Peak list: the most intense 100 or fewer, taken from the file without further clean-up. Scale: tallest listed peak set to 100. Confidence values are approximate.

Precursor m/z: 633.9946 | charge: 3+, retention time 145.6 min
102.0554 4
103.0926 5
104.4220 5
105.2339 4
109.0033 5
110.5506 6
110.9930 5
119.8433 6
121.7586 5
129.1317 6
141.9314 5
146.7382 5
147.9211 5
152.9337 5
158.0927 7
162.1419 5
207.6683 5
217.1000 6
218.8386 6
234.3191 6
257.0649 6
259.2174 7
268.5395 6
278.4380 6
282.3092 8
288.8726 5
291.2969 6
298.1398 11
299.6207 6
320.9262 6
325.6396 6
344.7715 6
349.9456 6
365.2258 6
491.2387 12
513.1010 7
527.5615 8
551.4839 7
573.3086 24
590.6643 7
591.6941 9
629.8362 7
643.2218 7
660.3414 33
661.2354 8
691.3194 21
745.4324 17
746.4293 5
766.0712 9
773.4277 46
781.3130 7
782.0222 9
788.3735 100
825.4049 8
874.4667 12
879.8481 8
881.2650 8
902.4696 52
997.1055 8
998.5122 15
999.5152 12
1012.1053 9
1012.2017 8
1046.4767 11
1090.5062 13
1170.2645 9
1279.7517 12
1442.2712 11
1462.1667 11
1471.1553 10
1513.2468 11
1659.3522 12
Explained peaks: 491.2387 -> y4, 691.3194 -> y6, 788.3735 -> y7, 998.5122 -> y9, 573.3086 -> b3, 660.3414 -> b4, 773.4277 -> b5, 902.4696 -> b6, 158.0927 -> y1-NH3, 745.4324 -> a5, 298.1398 -> internal PAE, 102.0554 -> imm. E, 129.1317 -> reporter, 746.4293 -> a5 isotope, 999.5152 -> y9 isotope
Match: [+229.1629]-IDDSLEPLPAEVC[+57.0215]GR - 0.99
Calculated monoisotopic mass: 1898.9611 Da
Mass error: +0.5 ppm
Matched intensity: 47%
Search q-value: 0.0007
Measured neutral mass: 1898.962 Da
Stretches of unproven order: I1-D3, P7-L8, A10-E11, V12-R15

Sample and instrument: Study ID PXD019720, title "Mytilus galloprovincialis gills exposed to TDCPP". Biological source: Mytilus galloprovincialis. The peptides come from proteins digested with trypsin. Acquired on LTQ Orbitrap Elite.